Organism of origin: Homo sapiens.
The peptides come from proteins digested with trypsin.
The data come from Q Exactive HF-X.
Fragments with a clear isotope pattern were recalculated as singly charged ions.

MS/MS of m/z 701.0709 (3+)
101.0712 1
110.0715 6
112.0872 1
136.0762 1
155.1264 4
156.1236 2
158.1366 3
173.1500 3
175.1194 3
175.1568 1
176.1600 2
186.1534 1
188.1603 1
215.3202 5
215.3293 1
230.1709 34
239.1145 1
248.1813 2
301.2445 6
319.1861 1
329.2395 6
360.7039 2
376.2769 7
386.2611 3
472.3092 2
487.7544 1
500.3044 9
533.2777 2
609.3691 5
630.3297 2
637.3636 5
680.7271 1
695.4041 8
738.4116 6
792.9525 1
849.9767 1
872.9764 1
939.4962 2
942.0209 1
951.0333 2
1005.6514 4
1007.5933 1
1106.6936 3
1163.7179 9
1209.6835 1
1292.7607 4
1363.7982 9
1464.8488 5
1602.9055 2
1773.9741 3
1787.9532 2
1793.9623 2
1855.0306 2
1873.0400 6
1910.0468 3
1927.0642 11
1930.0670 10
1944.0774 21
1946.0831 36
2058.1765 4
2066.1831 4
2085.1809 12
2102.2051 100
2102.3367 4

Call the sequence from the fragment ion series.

The precursor has m/z 701.0709 and charge 3+, which gives a neutral mass of 2100.191 Da.

Beginning at water plus a proton (19.018), read the y ions from the C-terminus:
y1 376.2769: +357.2591 = K(+229.16)
y? 1005.6514: +629.3745 = an unresolved gap
y? 1106.6936: +101.0422 = T
y? 1163.7179: +57.0243 = G
y? 1292.7607: +129.0428 = E
y? 1363.7982: +71.0375 = A
y? 1464.8488: +101.0506 = T
From the last y ion up to MH+: 636.35 = an unresolved gap

b series from the N-terminal end, starting value H+ (1.007):
b1 329.2395: +328.2322 = V with the terminal +229.16
b2 386.2611: +57.0216 = G
b3 500.3044: +114.0433 = N
b4 637.3636: +137.0592 = H
b5 738.4116: +101.0480 = T

Combined: [TMT6plex]-VGNHTAEGT<gap 629.3745>K[TMT6plex]. These steps give only the mass of each gap.

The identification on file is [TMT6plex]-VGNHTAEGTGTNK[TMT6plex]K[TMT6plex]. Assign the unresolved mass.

The gap of 629.3745 is GTNK[TMT6plex], calculated 629.370.
Whole peptide: calculated 2100.190 Da, measured 2100.191.

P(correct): 99%
Peak labels:
y1	376.2769
y5	1005.6514
y6	1106.6936
y7	1163.7179
y8	1292.7607
y9	1363.7982
y10	1464.8488
b1	329.2395
b2	386.2611
b3	500.3044
b4	637.3636
b4++	319.1861
b5	738.4116
b5-H2O++	360.7039
a1	301.2445
a3	472.3092
a4	609.3691
Imm-H	110.0715
whole tag	230.1709